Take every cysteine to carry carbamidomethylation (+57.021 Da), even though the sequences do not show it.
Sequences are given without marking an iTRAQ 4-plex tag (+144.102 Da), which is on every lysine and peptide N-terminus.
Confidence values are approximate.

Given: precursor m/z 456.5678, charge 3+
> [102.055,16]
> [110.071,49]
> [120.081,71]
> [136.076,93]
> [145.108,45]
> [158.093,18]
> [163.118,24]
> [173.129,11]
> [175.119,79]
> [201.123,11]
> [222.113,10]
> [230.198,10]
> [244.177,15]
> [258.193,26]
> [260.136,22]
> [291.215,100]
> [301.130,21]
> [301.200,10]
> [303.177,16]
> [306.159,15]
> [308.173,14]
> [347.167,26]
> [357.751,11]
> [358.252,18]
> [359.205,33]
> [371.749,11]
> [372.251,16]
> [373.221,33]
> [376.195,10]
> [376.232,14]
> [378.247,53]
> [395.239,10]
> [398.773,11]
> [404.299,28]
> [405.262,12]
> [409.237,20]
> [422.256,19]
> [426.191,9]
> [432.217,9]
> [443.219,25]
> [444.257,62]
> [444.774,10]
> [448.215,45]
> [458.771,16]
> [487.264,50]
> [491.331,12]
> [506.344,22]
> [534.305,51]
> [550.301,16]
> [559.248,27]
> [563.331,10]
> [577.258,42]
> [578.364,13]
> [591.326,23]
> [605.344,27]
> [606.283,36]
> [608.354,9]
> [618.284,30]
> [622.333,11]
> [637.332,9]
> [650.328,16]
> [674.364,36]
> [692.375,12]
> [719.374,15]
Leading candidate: LFEASVETGDR [99%]
Modifications: only the fixed ones | Formula: C56[13C]3H94N15[15N]O21 | Theoretical neutral mass: 1366.6850 Da | Precursor error: -2.5 ppm | Share of listed intensity explained: 33% | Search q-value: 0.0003 | Taxon: Mus musculus | Stretches of unproven order: G9-D10
Fragment assignments:
- immonium E, 102.055
- immonium F, 120.081
- whole tag, 145.108
- y1-NH3, 158.093
- y1, 175.119
- a1, 230.198
- b1, 258.193
- y3, 347.167
- b2, 405.262
- y4, 448.215
- b3, 534.305
- y5-H2O, 559.248
- y5, 577.258
- b4, 605.344
- b5-H2O, 674.364
- b5, 692.375

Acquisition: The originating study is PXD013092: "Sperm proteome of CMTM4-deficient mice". This sample is of Mus musculus origin. Sample conditions: material: sperm; itraq mix: Cmtm4 knockout and wild type. The digestion used trypsin. Mass spectrometer: Q Exactive.